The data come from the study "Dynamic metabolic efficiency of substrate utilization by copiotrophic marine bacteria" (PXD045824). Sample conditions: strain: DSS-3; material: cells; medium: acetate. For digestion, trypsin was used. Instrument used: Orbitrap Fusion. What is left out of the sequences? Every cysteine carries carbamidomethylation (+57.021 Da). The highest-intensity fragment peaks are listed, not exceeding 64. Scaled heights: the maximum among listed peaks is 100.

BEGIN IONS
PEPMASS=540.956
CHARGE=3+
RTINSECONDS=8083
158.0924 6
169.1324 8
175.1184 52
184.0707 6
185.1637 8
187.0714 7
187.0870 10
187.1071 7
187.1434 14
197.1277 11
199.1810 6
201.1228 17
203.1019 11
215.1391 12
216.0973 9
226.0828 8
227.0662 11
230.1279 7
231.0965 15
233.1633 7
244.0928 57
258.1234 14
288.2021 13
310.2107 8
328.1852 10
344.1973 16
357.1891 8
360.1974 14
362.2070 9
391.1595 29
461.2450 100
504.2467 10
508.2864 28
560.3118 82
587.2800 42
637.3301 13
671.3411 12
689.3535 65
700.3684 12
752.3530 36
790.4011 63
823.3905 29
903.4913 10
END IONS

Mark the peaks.
175.1184 (y1); 360.1974 (y3); 461.2450 (y4); 560.3118 (y5); 689.3535 (y6); 790.4011 (y7); 903.4913 (y8); 244.0928 (b2); 391.1595 (b3); 504.2467 (b4); 158.0924 (y1-NH3); 671.3411 (y6-H2O); 226.0828 (b2-H2O); 227.0662 (b2-NH3); 587.2800 (b5-H2O); 700.3684 (b6-H2O); 216.0973 (a2); 187.1434 (internal LT-CO); 197.1277 (internal LT-H2O); 201.1228 (internal VT); 203.1019 (internal TE-CO); 215.1391 (internal LT); 231.0965 (internal TE); 344.1973 (internal FLT-H2O); 362.2070 (internal FLT)

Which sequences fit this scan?
DQFLTILTEVTNAR
Posterior probability: 0.99
Runners-up: none in contention

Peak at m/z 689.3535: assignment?
The identity of the m/z 689.3535 peak is y6: the last 6 residues (EVTNAR), charge 1+.

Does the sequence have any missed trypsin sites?
Zero missed sites.